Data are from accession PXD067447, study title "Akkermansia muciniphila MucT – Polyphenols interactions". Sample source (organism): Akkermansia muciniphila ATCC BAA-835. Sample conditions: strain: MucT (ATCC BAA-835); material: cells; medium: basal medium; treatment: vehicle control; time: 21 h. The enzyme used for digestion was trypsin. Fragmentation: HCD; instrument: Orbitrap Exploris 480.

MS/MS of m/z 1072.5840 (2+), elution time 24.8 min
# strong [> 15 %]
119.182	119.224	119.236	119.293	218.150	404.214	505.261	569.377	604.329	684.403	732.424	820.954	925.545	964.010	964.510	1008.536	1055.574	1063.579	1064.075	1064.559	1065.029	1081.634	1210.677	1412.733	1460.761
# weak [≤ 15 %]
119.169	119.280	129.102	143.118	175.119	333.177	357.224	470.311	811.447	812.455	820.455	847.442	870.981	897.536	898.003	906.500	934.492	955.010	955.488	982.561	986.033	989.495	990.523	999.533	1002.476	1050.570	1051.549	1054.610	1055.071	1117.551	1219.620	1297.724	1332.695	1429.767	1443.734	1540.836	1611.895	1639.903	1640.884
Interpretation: TRALLEQLQDSGAEISIATK (confidence 55%)
Precursor neutral mass: 2143.153 Da
Identified fragments:
129.10 y1-H2O
684.40 b6
812.46 b7
925.55 b8
990.52 b19-H2O(2+)
999.53 b19(2+)
1063.58 precursor-H2O(2+)
1064.08 precursor-NH3(2+)
1219.62 y12
1332.70 y13
1443.73 y14-NH3
1460.76 y14